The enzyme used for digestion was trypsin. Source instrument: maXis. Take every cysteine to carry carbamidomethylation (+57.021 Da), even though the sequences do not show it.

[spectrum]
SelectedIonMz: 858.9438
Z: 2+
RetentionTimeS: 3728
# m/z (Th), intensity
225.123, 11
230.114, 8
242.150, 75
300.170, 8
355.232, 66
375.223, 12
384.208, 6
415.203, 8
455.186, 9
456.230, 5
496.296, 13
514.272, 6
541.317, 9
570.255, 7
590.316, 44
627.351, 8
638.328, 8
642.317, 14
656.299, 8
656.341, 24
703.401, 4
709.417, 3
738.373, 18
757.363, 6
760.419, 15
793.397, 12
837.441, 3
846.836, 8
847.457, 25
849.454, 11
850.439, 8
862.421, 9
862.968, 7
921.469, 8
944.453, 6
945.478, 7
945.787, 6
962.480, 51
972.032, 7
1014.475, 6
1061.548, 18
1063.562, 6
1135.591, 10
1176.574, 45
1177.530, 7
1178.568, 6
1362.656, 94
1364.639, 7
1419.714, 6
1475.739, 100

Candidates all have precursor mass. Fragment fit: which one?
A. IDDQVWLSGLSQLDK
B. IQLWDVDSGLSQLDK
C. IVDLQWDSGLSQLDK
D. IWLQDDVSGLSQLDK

Option B, IQLWDVDSGLSQLDK.

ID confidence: firm
Ion assignments: 375.223 [y3], 590.316 [y5], 703.401 [y6], 760.419 [y7], 847.457 [y8], 962.480 [y9], 1061.548 [y10], 1176.574 [y11], 1362.656 [y12], 1475.739 [y13], 738.373 [y13^2], 242.150 [b2], 355.232 [b3], 541.317 [b4], 656.341 [b5], 793.397 [y14-18^2], 225.123 [b2-17], 638.328 [b5-18], 850.439 [p-17^2], 300.170 [internal-LW]